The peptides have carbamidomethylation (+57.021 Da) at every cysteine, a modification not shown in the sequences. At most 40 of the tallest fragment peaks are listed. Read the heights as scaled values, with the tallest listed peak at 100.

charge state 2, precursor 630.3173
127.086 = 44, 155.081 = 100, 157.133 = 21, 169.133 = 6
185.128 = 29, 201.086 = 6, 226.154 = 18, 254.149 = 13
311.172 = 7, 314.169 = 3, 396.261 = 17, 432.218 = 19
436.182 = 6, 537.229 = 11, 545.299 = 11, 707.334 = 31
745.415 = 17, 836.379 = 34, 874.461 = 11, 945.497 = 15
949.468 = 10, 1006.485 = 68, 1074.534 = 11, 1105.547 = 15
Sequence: GPVGLEGLTCEK
Match probability: 0.99
Other contenders: nothing close
Modifications: only the fixed ones
Formula: C53H90N14O19S
Monoisotopic mass: 1258.6227 Da
Precursor mass error: -2.1 ppm
Cleavages seen: 7 of 11
From protein: Gamma-glutamyl phosphate reductase (proA, Q88DL4)
Residues: 397-408
Neutral mass: 1258.620 Da
Order not shown by the fragments: G1-P2, G7-L8, C10-K12
Peaks accounted for: a2 127.09; b2 155.08; a3 226.15; b3 254.15; b4 311.17; y3 436.18; y4 537.23; y6 707.33; y7 836.38; y8 949.47; y9 1006.49; y10 1105.55
Probably mixed in: LAEAESLIGERA [z=2] - b2 185.13; b3 314.17; y4 432.22; y5 545.30; y7 745.42; y8 874.46; y9 945.50; y10 1074.53

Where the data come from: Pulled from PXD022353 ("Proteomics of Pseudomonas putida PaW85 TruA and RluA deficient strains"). The sample was taken from Pseudomonas putida KT2440. Conditions of this sample: strain: PaW85 (KT2440 isogenic); material: whole cells; genotype: rluA deletion; medium: M9 glucose + casamino acids; time: mid-log phase. The digest was prepared with trypsin. The data come from LTQ Orbitrap XL.